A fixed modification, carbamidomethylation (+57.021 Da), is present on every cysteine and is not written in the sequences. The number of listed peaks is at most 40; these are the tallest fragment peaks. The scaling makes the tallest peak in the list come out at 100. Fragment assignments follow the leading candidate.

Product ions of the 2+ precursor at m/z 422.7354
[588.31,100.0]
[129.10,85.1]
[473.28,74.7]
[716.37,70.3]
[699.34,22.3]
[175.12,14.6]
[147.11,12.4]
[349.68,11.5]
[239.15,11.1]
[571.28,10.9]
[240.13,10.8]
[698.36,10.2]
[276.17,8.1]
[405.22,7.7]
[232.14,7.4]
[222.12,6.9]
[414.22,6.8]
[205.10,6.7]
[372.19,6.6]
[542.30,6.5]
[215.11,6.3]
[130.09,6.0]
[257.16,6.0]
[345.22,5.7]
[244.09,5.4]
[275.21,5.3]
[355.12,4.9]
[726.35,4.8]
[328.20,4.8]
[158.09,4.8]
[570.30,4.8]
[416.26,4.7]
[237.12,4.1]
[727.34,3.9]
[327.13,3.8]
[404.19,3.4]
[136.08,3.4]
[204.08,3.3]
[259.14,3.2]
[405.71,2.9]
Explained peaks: y6 = 588.31; y5 = 473.28; y7 = 716.37; y7-NH3 = 699.34; y1 = 175.12; b2-H2O = 239.15; y6-NH3 = 571.28; b2-NH3 = 240.13; y2 = 232.14; prec-NH3^2+ = 414.22; b3 = 372.19; y2-NH3 = 215.11; b2 = 257.16; y3 = 345.22; internal-QN[Deamidated] = 244.09; y3-NH3 = 328.20; y1-NH3 = 158.09; y4 = 416.26
Leading candidate: KQN[Deamidated]GAIGR
Reliability: very high
PTMs: deamidation on N3; Formula: C34H61N13O12; Calculated mass: 843.4563 Da; Precursor error: -0.0 ppm; Matched intensity: 64%; Backbone bonds with an ion: 7 of 7; Order not fixed by the main ion series: none

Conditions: The specimen is from Homo sapiens. Recorded for this sample: clinical group: histologically normal; time: adult; material: retina; extract: basic reversed-phase peptide fractionation; method: basic reversed-phase fractionation, LTQ Orbitrap Elite; fraction: 09. Proteins were proteolysed with trypsin. Ions fragmented via HCD.